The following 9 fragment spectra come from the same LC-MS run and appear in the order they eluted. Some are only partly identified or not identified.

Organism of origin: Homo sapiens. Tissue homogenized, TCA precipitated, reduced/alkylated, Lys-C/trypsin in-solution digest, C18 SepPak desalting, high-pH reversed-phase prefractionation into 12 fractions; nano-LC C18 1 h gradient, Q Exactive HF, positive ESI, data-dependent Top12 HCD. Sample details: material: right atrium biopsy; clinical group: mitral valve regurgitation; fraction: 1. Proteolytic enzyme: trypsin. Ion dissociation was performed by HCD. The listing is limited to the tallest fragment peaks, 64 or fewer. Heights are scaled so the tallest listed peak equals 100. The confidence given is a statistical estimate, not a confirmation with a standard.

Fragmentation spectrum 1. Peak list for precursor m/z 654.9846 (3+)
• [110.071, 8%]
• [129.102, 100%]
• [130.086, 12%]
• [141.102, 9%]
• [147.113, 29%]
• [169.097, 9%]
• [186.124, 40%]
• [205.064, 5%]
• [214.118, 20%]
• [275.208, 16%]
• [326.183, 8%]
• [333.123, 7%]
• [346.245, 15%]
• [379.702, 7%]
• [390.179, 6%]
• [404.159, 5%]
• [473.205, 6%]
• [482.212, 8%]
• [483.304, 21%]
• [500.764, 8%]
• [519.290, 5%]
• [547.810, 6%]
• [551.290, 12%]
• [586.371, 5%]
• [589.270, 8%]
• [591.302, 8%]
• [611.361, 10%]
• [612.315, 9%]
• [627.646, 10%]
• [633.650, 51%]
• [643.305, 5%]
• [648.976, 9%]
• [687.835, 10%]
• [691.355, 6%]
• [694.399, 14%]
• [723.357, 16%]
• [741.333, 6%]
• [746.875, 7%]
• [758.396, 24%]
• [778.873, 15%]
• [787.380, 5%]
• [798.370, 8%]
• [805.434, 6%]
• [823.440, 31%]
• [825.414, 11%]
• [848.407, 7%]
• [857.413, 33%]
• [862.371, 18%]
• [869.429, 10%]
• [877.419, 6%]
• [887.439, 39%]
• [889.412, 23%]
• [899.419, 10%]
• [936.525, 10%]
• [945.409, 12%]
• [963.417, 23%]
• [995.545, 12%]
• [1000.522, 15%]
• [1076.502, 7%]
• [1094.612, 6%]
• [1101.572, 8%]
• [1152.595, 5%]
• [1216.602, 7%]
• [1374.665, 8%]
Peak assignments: y(1) +K 147.113 | y(2) +K 275.208 | y(3) +A 346.245 | y(4) +H 483.304 | y(5) +Q 611.361 | y(6) +M[+15.9949] 758.396 | y(6)(2+) 379.702 | y(7) +E 887.439 | y(8) +L 1000.522 | y(8)(2+) 500.764 | y(9) +T 1101.572 | y(9)(2+) 551.290 | y(10) +D 1216.602 | y(12) +GT 1374.665 | y(12)(2+) 687.835 | y(13)(2+) +A 723.357 | y(14)(2+) +Q 787.380 | y(16)(2+) +GM[+15.9949] 889.412 | b(2) +GK 186.124 | b(4) +GM[+15.9949] 390.179 | b(6) +QA 589.270 | b(9) +GTD 862.371 | b(10) +T 963.417 | b(10)(2+) 482.212 | b(11) +L 1076.502 | y(1)-H2O 129.102 | y(1)-NH3 130.086 | y(6)-CH4SO 694.399 | y(7)-CH4SO 823.440 | y(7)-H2O 869.429 | y(8)-CH4SO 936.525 | y(9)-CH4SO(2+) 519.290 | y(10)-CH4SO 1152.595 | y(13)-CH4SO(2+) 691.355 | y(14)-NH3(2+) 778.873 | y(16)-CH4SO(2+) 857.413 | b(2)-NH3 169.097 | b(4)-CH4SO 326.183 | b(9)-CH4SO 798.370 | b(10)-CH4SO 899.419 | b(10)-H2O 945.409 | b(10)-H2O(2+) 473.205 | p-CH4SO(3+) 633.650 | p-H2O(3+) 648.976 | GM[+15.9949] internal 205.064 | GM[+15.9949]Q internal 333.123 | GM[+15.9949]QA internal 404.159 | imm. H 110.071
Call: GKGM[+15.9949]QAGTDTLEM[+15.9949]QHAKK (99%)
Mods: oxidation on M4 and oxidation on M13
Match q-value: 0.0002
Protein: Nebulette (NEBL, O76041)

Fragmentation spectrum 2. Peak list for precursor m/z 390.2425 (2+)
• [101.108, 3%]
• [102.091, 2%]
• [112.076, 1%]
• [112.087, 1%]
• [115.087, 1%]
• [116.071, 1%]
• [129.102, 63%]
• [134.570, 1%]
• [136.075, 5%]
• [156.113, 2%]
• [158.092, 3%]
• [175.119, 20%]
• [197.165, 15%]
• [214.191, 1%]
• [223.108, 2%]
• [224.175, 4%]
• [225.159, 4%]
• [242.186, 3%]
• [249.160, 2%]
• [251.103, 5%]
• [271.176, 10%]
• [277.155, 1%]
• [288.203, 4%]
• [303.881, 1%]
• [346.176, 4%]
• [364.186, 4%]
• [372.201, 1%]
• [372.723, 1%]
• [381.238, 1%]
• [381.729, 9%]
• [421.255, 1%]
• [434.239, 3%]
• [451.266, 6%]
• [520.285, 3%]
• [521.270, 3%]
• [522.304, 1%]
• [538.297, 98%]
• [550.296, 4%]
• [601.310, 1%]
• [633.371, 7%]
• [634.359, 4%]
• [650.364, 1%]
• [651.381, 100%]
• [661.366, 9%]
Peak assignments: no assignments
Call: no peptide assigned

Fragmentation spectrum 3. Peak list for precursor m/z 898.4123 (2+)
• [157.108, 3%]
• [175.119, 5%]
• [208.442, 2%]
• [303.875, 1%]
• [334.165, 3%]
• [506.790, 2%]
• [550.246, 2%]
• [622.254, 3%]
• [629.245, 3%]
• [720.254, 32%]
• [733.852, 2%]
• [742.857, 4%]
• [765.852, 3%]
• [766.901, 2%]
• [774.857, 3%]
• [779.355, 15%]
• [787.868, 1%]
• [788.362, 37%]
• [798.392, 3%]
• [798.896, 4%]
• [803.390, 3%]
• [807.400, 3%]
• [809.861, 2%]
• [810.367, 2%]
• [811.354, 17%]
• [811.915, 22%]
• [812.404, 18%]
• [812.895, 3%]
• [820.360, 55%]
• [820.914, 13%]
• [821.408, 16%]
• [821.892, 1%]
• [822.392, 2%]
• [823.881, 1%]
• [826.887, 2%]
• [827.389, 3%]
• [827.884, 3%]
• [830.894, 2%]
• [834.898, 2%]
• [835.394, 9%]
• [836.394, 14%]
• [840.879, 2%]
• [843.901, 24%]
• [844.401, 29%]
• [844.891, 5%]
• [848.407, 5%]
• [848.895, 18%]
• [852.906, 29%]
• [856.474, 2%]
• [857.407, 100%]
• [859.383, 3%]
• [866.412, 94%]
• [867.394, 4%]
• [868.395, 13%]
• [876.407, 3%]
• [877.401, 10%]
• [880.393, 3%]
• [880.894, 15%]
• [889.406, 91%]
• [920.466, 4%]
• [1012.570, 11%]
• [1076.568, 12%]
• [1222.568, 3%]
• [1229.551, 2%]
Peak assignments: y(1) +R 175.119 | y(4) +PM[+15.9949]M 550.246 | y(9) 1076.568 | y(13)(2+) 820.360 | b(5) 720.254 | b(13)(2+) 811.354 | y(1)-H2O 157.108 | y(9)-CH4SO 1012.570 | y(13)-CH4SO(2+) 788.362 | b(10)-NH3 1229.551 | p-CH4SO(2+) 866.412 | p-H2O(2+) 889.406
Call: RC[+57.0215]C[+57.0215]QDGVTRLPM[+15.9949]MR (45%); alternatively RC[+57.0215]C[+57.0215]QDGVTRLPMM[+15.9949]R (45%)

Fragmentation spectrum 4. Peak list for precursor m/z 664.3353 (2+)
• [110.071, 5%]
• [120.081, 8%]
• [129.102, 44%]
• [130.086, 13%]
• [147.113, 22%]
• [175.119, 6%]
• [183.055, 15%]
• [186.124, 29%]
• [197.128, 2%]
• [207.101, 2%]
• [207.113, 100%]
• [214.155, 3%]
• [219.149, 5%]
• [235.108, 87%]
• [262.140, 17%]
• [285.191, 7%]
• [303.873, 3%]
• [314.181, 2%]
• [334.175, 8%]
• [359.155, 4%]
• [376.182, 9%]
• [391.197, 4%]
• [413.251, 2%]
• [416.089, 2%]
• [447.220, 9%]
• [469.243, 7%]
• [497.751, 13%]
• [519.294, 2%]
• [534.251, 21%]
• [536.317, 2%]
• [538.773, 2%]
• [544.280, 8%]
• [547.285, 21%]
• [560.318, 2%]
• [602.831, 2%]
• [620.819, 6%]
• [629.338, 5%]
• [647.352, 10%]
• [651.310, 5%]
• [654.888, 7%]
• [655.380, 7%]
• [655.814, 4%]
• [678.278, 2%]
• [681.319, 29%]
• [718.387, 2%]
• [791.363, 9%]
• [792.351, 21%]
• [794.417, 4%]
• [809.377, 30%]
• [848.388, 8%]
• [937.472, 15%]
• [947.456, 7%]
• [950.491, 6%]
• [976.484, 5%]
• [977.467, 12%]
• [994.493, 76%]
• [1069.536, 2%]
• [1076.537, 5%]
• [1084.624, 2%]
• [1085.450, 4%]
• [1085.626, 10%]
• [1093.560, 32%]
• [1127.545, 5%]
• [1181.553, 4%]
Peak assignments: y(1) +K 147.113 | y(2) +D 262.140 | y(3) +N 376.182 | y(4) +A 447.220 | y(5) +S 534.251 | y(6) +F 681.319 | y(7) +Q 809.377 | y(8) +K 937.472 | y(8)(2+) 469.243 | y(9) +G 994.493 | y(9)(2+) 497.751 | y(10) +V 1093.560 | y(10)(2+) 547.285 | y(11)(2+) +F 620.819 | b(2) +SF 235.108 | b(3) +V 334.175 | b(4) +G 391.197 | b(5) +K 519.294 | b(6) +Q 647.352 | b(7) +F 794.417 | b(11) 1181.553 | y(1)-H2O 129.102 | y(1)-NH3 130.086 | y(3)-NH3 359.155 | y(7)-H2O 791.363 | y(7)-NH3 792.351 | y(9)-H2O 976.484 | y(9)-NH3 977.467 | y(10)-NH3 1076.537 | y(10)-NH3(2+) 538.773 | b(6)-H2O 629.338 | a(2) 207.113 | GK internal 186.124 | VGK internal 285.191 | GKQ internal 314.181 | VGKQ internal 413.251 | imm. F 120.081
Call: SFVGKQFSANDK (99%)
Mods: none
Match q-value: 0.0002
Protein: Phosphoglucomutase-1 (PGM1, P36871)

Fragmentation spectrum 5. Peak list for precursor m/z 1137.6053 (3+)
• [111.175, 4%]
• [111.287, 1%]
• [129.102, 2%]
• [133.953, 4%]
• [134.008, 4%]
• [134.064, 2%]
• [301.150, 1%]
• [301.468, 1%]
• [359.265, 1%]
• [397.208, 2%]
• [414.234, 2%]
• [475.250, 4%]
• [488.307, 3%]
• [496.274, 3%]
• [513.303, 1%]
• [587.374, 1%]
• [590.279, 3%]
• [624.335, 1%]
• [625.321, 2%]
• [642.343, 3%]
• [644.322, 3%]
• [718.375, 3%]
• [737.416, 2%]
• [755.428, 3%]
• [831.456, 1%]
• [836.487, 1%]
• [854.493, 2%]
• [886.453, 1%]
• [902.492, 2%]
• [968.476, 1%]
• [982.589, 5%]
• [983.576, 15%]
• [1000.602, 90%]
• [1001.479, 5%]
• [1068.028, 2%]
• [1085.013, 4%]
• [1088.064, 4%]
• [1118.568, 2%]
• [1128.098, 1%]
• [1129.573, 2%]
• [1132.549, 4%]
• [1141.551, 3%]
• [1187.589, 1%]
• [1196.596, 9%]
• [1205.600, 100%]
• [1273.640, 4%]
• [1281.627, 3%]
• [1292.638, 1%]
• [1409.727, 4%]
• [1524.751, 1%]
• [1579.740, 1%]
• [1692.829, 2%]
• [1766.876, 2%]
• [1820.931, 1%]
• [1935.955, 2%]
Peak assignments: no assignments
Call: unassigned

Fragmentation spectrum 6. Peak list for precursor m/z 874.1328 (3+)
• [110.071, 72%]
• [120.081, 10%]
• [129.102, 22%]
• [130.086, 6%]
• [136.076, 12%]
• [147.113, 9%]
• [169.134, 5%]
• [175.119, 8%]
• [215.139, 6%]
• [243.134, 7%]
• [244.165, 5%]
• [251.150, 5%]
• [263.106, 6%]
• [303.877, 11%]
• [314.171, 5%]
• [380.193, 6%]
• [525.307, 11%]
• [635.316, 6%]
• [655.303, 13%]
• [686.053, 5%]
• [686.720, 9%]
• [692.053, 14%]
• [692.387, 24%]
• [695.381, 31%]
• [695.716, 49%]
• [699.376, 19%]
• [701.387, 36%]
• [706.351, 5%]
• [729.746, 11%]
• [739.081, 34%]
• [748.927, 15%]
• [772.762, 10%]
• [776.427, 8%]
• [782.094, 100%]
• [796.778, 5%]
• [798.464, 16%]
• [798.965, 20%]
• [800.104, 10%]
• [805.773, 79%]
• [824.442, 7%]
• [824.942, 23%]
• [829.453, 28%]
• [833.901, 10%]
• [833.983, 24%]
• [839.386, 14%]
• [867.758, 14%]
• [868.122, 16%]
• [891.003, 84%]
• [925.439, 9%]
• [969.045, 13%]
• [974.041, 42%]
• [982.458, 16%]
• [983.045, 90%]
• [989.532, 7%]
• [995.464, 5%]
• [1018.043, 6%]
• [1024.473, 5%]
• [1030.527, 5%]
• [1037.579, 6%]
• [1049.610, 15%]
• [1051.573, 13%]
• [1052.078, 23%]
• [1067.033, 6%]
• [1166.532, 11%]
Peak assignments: no assignments
Call: not identified

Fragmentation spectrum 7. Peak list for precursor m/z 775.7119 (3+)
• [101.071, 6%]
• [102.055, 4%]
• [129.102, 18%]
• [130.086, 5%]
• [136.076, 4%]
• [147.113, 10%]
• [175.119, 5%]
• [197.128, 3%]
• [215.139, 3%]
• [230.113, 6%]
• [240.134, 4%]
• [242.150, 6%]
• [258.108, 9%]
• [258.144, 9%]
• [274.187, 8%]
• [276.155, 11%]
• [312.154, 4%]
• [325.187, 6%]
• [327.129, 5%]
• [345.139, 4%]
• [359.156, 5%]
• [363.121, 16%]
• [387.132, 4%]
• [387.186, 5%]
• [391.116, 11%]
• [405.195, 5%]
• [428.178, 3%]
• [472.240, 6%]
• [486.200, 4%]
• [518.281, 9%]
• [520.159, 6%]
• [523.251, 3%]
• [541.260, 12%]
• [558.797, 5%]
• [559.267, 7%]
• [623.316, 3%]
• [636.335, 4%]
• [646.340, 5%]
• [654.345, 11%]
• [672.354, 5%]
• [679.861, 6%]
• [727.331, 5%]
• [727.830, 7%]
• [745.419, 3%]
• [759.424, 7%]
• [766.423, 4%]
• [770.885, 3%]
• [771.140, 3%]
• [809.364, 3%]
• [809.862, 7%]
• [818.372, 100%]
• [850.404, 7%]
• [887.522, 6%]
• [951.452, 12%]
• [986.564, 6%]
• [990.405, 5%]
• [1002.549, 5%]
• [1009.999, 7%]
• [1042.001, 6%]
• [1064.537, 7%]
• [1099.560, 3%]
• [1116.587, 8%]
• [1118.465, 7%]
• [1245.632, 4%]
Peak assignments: no assignments
Call: not identified

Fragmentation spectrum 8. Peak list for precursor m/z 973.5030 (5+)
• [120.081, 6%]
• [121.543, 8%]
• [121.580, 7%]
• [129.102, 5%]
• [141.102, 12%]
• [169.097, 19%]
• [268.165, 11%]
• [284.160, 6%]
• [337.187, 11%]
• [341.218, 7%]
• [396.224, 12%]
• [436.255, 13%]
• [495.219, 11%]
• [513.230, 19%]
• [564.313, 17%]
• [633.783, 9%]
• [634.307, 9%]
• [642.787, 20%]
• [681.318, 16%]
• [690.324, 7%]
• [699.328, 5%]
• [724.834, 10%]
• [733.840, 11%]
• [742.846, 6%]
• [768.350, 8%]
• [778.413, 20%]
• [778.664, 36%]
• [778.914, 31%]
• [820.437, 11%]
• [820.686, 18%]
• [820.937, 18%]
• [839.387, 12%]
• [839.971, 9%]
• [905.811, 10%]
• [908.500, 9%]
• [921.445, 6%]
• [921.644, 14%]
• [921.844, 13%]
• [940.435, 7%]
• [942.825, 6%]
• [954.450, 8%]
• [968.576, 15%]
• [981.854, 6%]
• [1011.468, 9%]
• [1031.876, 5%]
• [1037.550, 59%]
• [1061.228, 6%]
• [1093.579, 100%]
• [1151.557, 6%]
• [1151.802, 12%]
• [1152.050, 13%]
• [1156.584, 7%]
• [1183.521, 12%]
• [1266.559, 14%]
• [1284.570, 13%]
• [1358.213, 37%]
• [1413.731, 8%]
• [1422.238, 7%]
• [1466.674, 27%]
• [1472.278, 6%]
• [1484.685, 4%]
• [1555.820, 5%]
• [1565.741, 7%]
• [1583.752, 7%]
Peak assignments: no assignments
Call: none found

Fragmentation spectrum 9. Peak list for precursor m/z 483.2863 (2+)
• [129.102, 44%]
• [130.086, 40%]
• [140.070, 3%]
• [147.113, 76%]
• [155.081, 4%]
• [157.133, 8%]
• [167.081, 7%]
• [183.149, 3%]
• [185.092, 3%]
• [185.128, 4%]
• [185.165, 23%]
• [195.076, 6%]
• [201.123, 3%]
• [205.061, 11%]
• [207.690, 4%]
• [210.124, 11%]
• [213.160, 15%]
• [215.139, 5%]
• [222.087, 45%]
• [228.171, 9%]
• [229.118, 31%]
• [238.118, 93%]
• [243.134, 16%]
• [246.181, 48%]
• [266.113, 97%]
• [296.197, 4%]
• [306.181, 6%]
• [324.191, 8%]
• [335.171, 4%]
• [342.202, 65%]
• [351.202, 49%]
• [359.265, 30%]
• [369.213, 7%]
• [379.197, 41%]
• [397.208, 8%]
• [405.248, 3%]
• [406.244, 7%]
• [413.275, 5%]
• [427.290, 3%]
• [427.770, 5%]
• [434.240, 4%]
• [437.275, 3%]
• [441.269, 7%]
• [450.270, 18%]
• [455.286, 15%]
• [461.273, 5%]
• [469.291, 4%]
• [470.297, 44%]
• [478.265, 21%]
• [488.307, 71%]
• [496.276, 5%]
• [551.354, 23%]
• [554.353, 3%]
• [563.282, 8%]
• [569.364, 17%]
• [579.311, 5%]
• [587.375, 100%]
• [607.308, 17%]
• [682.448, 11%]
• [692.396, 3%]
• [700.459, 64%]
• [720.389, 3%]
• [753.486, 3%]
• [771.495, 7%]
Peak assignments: y(1) +K 147.113 | y(2) +V 246.181 | y(3) +L 359.265 | y(4) +E 488.307 | b(5) 478.265 | b(6) +E 607.308 | b(7) +L 720.389 | y(1)-H2O 129.102 | y(1)-NH3 130.086 | y(2)-H2O 228.171 | y(4)-H2O 470.297 | a(5) 450.270 | a(6) 579.311 | a(7) 692.396 | ELV-H2O internal 324.191 | ELV internal 342.202 | PPSP internal 379.197
Call: VPPSPELVK (25%)